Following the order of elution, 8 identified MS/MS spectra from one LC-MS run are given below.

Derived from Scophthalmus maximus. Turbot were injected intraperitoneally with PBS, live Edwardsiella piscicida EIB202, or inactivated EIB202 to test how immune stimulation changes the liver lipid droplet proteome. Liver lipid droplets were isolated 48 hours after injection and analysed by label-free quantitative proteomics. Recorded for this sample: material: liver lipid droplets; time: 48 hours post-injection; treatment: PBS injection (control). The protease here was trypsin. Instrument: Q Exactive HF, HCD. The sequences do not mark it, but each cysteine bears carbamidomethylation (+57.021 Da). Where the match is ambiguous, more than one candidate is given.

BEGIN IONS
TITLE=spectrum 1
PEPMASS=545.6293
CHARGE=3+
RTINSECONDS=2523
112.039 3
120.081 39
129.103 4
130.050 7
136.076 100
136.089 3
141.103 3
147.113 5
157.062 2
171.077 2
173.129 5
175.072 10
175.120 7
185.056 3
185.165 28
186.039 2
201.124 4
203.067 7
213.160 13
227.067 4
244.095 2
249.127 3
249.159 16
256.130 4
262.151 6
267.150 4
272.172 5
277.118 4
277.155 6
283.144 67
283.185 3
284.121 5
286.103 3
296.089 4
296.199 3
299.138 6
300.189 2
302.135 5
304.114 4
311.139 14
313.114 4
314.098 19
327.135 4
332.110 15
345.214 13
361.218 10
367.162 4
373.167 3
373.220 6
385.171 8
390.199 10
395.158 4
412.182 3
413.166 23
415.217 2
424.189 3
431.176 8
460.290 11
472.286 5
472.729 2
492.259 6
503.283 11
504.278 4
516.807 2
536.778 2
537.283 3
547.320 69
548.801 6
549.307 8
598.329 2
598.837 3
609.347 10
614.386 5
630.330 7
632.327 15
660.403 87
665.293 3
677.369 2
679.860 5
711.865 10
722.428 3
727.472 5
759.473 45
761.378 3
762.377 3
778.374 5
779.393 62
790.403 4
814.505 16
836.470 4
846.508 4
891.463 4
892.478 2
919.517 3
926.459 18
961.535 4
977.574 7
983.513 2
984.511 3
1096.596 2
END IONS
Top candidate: IVYYLM(ox)NIHVTPR
Estimated confidence: very strong
Also possible: none in contention
Ions assigned: 136.076 Imm-Y; 175.120 y1; 185.165 a2; 213.160 b2; 272.172 y2; 373.220 y3; 424.189 YLM(ox) internal; 472.286 y4; 492.259 y8^2; 548.801 y9^2; 609.347 y5; 630.330 y10^2; 679.860 y11-64^2; 711.865 y11^2; 722.428 y6; 836.470 y7; 919.517 y8-64; 983.513 y8; 984.511 y8 M+1; 1096.596 y9
Another precursor seems to contribute: YFFELNEK/2 at m/z 545.27, with 147.113 y1; 311.139 b2; 390.199 y3; 503.283 y4; 632.327 y5; 779.393 y6; 926.459 y7

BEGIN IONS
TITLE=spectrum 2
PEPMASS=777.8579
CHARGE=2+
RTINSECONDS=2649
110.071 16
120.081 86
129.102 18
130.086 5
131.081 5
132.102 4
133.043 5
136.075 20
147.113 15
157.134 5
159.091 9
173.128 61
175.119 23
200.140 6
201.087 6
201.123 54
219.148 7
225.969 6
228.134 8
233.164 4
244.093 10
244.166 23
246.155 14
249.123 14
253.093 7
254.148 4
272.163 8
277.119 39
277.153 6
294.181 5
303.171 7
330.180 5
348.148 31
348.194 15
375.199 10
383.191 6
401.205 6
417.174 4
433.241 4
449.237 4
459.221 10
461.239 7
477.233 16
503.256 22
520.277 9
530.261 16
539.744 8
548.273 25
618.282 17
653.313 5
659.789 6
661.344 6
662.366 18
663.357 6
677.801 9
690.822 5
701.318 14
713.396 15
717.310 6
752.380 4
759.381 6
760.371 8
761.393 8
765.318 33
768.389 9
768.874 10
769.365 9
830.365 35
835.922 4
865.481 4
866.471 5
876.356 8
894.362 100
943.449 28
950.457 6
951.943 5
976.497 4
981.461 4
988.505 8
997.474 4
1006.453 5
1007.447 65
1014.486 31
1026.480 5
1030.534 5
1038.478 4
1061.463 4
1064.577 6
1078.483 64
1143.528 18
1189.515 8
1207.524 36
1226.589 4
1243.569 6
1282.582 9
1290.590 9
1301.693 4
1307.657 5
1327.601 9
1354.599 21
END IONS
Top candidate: SLFEAIEM(ox)DQEAR
Estimated confidence: very strong
Also possible: none in contention
Ions assigned: 120.081 Imm-F; 173.128 a2; 175.119 y1; 201.087 EA internal; 201.123 b2; 244.093 DQ internal; 246.155 y2; 249.123 FE-28 internal; 277.119 FE internal; 330.180 b3-18; 348.194 b3; 375.199 y3; 449.237 a4; 459.221 b4-18; 461.239 LFEA internal; 477.233 b4; 503.256 y4; 520.277 a5; 530.261 b5-18; 539.744 y9^2; 548.273 b5; 618.282 y5; 677.801 y11^2; 701.318 y6-64; 765.318 y6; 830.365 y7-64; 876.356 y7-18; 894.362 y7; 943.449 y8-64; 1007.447 y8; 1014.486 y9-64; 1061.463 y9-17; 1078.483 y9; 1143.528 y10-64; 1189.515 y10-18; 1207.524 y10; 1290.590 y11-64; 1354.599 y11

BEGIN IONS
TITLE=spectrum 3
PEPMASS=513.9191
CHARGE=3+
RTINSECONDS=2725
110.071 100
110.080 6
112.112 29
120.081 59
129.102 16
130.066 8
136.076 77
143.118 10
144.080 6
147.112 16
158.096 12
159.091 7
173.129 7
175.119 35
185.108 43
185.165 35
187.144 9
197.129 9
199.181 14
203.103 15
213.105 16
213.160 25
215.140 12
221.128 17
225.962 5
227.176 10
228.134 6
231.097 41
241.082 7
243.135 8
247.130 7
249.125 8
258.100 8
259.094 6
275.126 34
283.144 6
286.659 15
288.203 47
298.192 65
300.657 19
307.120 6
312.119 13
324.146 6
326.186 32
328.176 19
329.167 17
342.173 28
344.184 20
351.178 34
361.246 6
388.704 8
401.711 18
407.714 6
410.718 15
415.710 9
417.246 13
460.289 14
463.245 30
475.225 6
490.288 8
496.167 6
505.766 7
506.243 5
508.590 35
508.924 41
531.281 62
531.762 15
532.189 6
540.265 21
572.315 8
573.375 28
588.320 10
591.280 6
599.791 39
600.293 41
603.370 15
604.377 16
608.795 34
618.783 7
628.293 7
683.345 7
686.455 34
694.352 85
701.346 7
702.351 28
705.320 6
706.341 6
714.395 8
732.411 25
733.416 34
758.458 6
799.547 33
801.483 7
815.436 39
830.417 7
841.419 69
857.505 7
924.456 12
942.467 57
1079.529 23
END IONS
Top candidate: EEASDYLELETIK
Estimated confidence: strong
Also possible: none in contention
Ions assigned: 129.102 y1-18; 136.076 Imm-Y; 147.112 y1; 231.097 a2; 241.082 b2-18; 259.094 b2; 312.119 b3-18; 361.246 y3; 490.288 y4; 532.189 b5; 603.370 y5; 714.395 y6-18; 732.411 y6

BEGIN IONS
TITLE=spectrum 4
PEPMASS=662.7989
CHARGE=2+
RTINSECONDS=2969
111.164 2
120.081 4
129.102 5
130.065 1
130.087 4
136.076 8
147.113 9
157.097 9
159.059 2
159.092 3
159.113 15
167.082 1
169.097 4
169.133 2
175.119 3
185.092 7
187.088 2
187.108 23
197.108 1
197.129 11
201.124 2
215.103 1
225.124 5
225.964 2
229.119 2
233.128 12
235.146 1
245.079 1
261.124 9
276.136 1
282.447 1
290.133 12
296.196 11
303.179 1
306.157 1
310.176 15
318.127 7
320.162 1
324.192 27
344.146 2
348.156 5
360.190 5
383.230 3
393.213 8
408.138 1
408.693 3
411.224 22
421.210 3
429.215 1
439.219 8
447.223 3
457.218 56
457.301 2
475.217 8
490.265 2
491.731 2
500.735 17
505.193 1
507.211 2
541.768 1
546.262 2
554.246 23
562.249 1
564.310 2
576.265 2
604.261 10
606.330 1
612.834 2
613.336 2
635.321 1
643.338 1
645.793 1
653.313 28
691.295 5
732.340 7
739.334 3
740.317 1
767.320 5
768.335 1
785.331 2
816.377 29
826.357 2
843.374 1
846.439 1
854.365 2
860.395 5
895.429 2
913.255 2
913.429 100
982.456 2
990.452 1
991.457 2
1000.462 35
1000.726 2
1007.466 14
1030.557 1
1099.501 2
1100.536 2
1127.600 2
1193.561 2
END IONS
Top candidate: MWFQWNEQR
Estimated confidence: strong
Also possible: none in contention
Ions assigned: 120.081 Imm-F; 159.092 Imm-W; 175.119 y1; 290.133 a2; 303.179 y2; 318.127 b2; 546.262 y4; 732.340 y5; 843.374 y6-17; 860.395 y6; 990.452 y7-17; 1007.466 y7

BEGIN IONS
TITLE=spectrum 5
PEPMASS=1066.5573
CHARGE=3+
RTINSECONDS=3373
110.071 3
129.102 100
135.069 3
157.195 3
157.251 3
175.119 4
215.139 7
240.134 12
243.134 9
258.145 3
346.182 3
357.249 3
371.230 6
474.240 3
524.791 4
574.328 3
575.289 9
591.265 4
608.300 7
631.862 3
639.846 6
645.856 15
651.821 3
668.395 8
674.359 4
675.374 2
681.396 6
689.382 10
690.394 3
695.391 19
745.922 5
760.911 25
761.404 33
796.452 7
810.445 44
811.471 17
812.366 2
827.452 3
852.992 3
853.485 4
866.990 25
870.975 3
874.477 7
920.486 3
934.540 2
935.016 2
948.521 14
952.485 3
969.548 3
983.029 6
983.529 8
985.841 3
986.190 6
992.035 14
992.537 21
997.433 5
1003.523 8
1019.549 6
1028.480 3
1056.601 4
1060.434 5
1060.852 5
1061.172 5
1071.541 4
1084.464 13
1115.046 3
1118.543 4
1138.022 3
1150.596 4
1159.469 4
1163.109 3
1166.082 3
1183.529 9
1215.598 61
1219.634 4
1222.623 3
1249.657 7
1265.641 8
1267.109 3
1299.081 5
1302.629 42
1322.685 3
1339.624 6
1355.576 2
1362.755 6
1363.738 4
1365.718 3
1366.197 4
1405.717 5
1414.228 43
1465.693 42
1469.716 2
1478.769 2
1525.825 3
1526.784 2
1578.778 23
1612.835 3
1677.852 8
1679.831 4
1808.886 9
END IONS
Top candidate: LEKPSISLTSPHVMVIYSPDEISVTQGNR
Estimated confidence: very strong
Also possible: none in contention
Ions assigned: 110.071 Imm-H; 175.119 y1; 215.139 a2; 240.134 EK-18 internal; 243.134 b2; 258.145 EK internal; 346.182 y3; 371.230 b3; 474.240 y4; 575.289 y5; 608.300 y11^2; 645.856 b12^2; 651.821 y12^2; 668.395 b6; 674.359 y6; 695.391 b13^2; 760.911 b14^2; 810.445 b15^2; 866.990 b16^2; 874.477 y8; 948.521 b17^2; 969.548 b9; 983.029 b18-18^2; 983.529 b18-17^2; 985.841 y27^3; 992.035 b18^2; 992.537 b18^2 M+1; 1003.523 y9; 1056.601 b10; 1071.541 y19^2; 1115.046 y20^2; 1118.543 y10; 1215.598 y11; 1265.641 y23^2; 1302.629 y12; 1405.717 y26-17^2; 1414.228 y26^2; 1465.693 y13; 1578.778 y14; 1677.852 y15; 1808.886 y16

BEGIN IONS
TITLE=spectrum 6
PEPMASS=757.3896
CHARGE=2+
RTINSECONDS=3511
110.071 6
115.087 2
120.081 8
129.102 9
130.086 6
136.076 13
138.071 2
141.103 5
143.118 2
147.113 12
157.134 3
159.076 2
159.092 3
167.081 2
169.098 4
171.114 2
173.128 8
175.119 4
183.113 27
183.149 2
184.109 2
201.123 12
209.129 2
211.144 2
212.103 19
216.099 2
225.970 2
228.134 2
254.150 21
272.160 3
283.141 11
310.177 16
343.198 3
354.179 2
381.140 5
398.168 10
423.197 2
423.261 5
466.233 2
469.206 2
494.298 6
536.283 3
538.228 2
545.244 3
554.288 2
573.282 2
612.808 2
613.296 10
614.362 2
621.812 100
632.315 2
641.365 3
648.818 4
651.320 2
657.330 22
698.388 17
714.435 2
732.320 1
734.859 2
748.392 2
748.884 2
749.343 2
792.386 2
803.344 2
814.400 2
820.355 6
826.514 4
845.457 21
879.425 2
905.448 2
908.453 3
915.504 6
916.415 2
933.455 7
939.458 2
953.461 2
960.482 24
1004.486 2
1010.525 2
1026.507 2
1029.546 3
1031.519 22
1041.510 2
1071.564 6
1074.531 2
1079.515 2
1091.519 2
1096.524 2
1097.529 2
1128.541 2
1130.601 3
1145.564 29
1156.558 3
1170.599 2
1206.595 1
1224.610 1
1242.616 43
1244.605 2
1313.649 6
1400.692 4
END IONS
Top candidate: LSAPNADFGFALYK
Estimated confidence: very strong
Also possible: none in contention
Ions assigned: 120.081 Imm-F; 129.102 y1-18; 130.086 y1-17; 136.076 Imm-Y; 141.103 AP-28 internal; 147.113 y1; 159.076 SA internal; 169.098 AP internal; 173.128 a2; 183.113 b2-18; 184.109 PN-28 internal; 201.123 b2; 212.103 PN internal; 254.150 b3-18; 272.160 b3; 283.141 APN internal; 310.177 y2; 354.179 APNA internal; 398.168 PNAD internal; 423.261 y3; 466.233 b5-17; 494.298 y4; 536.283 b6-18; 554.288 b6; 573.282 y10^2; 612.808 y11-18^2; 613.296 y11-17^2; 621.812 y11^2; 641.365 y5; 648.818 y12-17^2; 657.330 y12^2; 698.388 y6; 845.457 y7; 960.482 y8; 1031.519 y9; 1091.519 b11; 1128.541 y10-17; 1145.564 y10; 1224.610 y11-18; 1242.616 y11; 1313.649 y12; 1400.692 y13

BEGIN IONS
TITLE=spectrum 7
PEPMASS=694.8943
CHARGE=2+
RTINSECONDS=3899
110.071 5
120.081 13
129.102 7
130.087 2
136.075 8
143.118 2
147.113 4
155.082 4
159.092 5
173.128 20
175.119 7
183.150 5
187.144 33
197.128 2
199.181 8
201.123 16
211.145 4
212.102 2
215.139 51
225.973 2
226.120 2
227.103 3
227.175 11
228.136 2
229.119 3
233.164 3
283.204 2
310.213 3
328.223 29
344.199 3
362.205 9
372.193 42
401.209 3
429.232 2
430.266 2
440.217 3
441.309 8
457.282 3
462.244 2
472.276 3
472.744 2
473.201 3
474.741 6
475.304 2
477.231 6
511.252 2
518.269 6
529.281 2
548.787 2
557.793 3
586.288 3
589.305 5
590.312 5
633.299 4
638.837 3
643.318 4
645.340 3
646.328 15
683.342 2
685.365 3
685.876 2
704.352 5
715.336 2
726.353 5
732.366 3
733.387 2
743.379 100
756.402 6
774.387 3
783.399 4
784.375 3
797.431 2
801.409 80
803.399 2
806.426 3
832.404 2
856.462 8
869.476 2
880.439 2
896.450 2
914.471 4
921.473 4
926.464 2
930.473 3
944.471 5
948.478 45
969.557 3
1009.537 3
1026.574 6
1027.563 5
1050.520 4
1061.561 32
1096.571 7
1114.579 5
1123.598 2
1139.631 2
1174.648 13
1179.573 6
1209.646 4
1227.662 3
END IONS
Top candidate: TLILFPNIDAGSK
Estimated confidence: very strong
Also possible: none in contention
Ions assigned: 120.081 Imm-F; 129.102 y1-18; 130.087 y1-17; 147.113 y1; 187.144 a2; 197.128 b2-18; 199.181 LI-28 internal; 201.123 ID-28 internal; 212.102 PN internal; 215.139 b2; 227.175 LI internal; 228.136 NI internal; 229.119 ID internal; 310.213 b3-18; 328.223 b3; 362.205 y4; 401.209 y8^2; 440.217 PNID internal; 441.309 b4; 474.741 y9^2; 477.231 y5; 511.252 PNIDA internal; 590.312 y6; 704.352 y7; 783.399 y8-18; 784.375 y8-17; 801.409 y8; 930.473 y9-18; 948.478 y9; 1061.561 y10; 1174.648 y11

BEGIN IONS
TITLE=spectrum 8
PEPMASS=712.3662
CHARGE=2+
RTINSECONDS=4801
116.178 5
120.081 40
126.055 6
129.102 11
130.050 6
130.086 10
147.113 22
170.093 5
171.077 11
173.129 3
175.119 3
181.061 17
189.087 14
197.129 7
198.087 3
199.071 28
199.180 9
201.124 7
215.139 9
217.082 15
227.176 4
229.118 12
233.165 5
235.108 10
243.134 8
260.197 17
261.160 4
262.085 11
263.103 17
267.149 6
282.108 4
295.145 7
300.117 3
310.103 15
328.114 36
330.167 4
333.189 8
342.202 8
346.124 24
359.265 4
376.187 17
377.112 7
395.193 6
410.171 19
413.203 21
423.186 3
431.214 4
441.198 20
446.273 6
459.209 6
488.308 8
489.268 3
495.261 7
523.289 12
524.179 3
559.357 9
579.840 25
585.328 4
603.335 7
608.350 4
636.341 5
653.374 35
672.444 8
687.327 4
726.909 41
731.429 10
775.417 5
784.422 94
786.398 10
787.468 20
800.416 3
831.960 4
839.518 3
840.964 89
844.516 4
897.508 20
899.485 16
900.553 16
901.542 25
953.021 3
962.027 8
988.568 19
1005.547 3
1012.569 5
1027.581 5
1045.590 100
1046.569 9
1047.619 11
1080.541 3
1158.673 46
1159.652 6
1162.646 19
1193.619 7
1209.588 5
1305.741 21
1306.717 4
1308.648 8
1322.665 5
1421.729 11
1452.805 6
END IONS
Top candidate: NM(ox)DFLDILLSAR
Estimated confidence: strong
Also possible: none in contention
Ions assigned: 120.081 Imm-F; 175.119 y1; 198.087 b2-64; 262.085 b2; 333.189 y3; 377.112 b3; 446.273 y4; 524.179 b4; 559.357 y5; 672.444 y6; 787.468 y7; 900.553 y8; 1047.619 y9; 1162.646 y10